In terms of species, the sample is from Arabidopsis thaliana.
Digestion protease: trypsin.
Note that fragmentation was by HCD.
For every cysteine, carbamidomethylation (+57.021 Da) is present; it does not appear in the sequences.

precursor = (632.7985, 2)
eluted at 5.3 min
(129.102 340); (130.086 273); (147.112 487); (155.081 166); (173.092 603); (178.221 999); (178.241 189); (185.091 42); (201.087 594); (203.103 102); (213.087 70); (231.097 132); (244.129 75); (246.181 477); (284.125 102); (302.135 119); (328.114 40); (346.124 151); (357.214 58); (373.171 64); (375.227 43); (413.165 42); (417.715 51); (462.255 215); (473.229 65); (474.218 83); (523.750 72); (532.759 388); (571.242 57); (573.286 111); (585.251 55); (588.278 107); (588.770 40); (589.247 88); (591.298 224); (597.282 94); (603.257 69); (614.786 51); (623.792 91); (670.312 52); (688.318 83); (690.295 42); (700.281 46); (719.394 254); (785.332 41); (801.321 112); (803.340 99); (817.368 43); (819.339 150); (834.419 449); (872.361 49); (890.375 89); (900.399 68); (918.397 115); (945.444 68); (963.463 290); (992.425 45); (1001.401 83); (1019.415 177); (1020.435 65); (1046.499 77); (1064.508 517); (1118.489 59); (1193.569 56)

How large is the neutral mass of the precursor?
With 1.00728 as the proton mass, (m/z − 1.00728) × 2 = 1263.582 Da.

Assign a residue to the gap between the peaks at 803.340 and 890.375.
The step is 87.035; serine (S) has residue mass 87.032 and matches it.

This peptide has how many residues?
The peptide is 11 residues long.

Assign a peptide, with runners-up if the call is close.
* AETEDKESEVK [very high, 99%]

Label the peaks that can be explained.
129.10 (y1-H2O), 130.09 (y1-NH3), 147.11 (y1), 173.09 (a2), 201.09 (b2), 203.10 (int. ET-CO), 213.09 (int. ET-H2O), 231.10 (int. ET), 244.13 (int. DK), 246.18 (y2), 284.13 (b3-H2O), 302.14 (b3), 328.11 (int. TED-H2O), 346.12 (int. TED), 357.21 (y3-H2O), 373.17 (int. EDK), 375.23 (y3), 413.17 (b4-H2O), 417.72 (y7++), 462.26 (y4), 473.23 (y8-H2O++), 474.22 (int. TEDK), 523.75 (y9-H2O++), 532.76 (y9++), 573.29 (y5-H2O), 588.28 (y10-H2O++), 588.77 (y10-NH3++), 591.30 (y5), 597.28 (y10++), 623.79 (precursor-H2O++), 719.39 (y6), 785.33 (b7-H2O), 803.34 (b7), 834.42 (y7), 872.36 (b8-H2O), 890.38 (b8), 945.44 (y8-H2O), 963.46 (y8), 1001.40 (b9-H2O), 1019.42 (b9), 1046.50 (y9-H2O), 1064.51 (y9), 1118.49 (b10)

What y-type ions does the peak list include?
y1, y2, y3, y4, y5, y6, y7, y8, y9 and y10.